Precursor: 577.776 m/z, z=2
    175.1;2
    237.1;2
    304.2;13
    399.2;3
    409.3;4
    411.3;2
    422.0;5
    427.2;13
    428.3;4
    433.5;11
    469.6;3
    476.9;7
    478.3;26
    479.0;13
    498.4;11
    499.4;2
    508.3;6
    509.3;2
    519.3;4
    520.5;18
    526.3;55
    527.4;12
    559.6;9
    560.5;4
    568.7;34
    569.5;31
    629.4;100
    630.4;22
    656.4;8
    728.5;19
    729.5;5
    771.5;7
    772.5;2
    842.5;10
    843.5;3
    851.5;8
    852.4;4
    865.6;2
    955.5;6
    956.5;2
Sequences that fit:
* DSSHVPVEER (0.99)
Elemental formula: C47H75N15O19
Monoisotopic mass: 1153.5364 Da
Matched intensity: 71%
Bonds covered: 6 of 9
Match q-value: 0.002
From protein: Uridine kinase (udk_1, A0A0N7IAF1)
Protein positions: 41-50
Taxon: Bacteroides thetaiotaomicron
Precursor neutral mass: 1153.537 Da
Annotation: 304.2 -> y(2), 399.2 -> a(4), 409.3 -> b(4)-H2O, 427.2 -> b(4), 428.3 -> b(4) isotope, 433.5 -> y(7)++, 476.9 -> y(8)++, 498.4 -> a(5), 508.3 -> b(5)-H2O, 509.3 -> b(5)-H2O isotope, 520.5 -> y(9)++, 526.3 -> b(5), 527.4 -> b(5) isotope, 568.7 -> p-H2O++, 629.4 -> y(5), 630.4 -> y(5) isotope, 728.5 -> y(6), 729.5 -> y(6) isotope, 851.5 -> b(8), 852.4 -> b(8) isotope, 865.6 -> y(7)

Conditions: Organism: Bacteroides thetaiotaomicron. Experimental condition: strain: 3731. Enzyme: trypsin. Setup: LTQ Orbitrap Classic, CID. Fragment m/z values are accurate only to about 0.5.